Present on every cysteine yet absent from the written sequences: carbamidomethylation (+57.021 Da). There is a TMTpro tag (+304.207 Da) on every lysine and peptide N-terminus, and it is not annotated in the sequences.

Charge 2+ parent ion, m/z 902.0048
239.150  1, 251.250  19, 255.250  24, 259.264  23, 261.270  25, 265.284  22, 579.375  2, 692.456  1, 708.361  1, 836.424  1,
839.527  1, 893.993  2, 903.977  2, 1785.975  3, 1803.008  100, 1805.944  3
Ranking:
* GNTMQQFLQK [fairly high, 90%]
Modifications: only the fixed ones
Monoisotopic mass: 1802.0006 Da
Mass error: -3.1 ppm
Bonds covered: 5 of 9
Neutral mass: 1801.995 Da
Identified fragments: y2+ +QK (579.375), y3+ +L (692.456), y4+ +F (839.527), b4+ (708.361), b5+ +Q (836.424), precursor+ (1803.008)

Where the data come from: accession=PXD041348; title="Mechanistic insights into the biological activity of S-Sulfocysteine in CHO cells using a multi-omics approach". Taxon: Cricetulus griseus. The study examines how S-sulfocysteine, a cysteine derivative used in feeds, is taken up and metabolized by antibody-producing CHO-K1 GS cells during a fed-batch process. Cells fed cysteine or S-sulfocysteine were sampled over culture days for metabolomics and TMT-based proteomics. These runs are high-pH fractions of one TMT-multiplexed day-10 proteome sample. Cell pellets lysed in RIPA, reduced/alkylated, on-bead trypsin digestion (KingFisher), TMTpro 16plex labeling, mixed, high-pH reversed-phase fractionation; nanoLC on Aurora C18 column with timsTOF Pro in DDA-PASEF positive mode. Conditions of this sample: run type: fraction series; strain: CHO-K1 GS; material: cells; extract: tryptic peptides, high pH reversed-phase fraction; fraction: fraction 4. Enzyme used for proteolysis: trypsin. Instrument for these spectra: timsTOF Pro.